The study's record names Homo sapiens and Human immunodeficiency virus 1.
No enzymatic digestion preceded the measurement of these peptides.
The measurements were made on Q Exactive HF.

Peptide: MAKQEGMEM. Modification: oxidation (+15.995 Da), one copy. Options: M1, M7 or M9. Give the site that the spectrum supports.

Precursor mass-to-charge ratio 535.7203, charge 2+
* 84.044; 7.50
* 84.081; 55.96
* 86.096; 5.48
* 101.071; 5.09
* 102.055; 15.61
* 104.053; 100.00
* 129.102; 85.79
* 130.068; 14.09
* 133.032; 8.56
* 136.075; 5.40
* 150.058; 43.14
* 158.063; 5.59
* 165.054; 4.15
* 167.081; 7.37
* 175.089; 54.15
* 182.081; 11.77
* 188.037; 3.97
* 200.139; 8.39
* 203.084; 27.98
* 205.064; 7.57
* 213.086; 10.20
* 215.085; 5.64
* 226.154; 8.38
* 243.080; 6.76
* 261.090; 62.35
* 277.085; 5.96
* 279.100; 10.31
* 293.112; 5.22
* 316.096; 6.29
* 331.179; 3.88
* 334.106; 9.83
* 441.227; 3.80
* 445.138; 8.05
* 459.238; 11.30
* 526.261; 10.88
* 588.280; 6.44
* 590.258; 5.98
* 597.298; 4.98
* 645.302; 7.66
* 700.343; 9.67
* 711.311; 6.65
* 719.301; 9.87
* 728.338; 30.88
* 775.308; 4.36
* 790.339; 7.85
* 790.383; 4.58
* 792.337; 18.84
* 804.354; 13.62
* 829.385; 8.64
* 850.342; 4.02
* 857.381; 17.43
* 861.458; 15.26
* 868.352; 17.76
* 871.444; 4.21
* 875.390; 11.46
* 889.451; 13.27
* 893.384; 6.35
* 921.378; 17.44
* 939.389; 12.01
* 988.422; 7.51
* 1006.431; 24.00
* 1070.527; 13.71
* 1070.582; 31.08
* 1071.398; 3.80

M7 bears the modification, and the peptide is MAKQEGM[+15.9949]EM. Compatible with y1 at 150.058, y2 at 279.100 and b7 at 792.337: M7. Not compatible: M9. b2 at 203.084, y7 at 868.352 and y8 at 939.389 can be matched with the modification on M7, but not with it on M1.

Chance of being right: 99%
Annotated peaks: y1 +M at 150.058, y2 +E at 279.100, y7 at 868.352, y8 +A at 939.389, b2 +MA at 203.084, b3 +K at 331.179, b4 +Q at 459.238, b5 +E at 588.280, b6 +G at 645.302, b7 +M[+15.9949] at 792.337, b8 +E at 921.378, y2-H2O at 261.090, y7-CH4SO at 804.354, y7-H2O at 850.342, y8-CH4SO at 875.390, b4-H2O at 441.227, b7-CH4SO at 728.338, b7-NH3 at 775.308, b8-CH4SO at 857.381, a2 at 175.089, a8 at 893.384, int. AK at 200.139, int. GM[+15.9949] at 205.064, int. M[+15.9949]E at 277.085, int. EGM[+15.9949]-H2O at 316.096, int. EGM[+15.9949] at 334.106, Imm-E-H2O at 84.044, Imm-K-NH3 at 84.081, Imm-Q at 101.071, Imm-E at 102.055, Imm-M at 104.053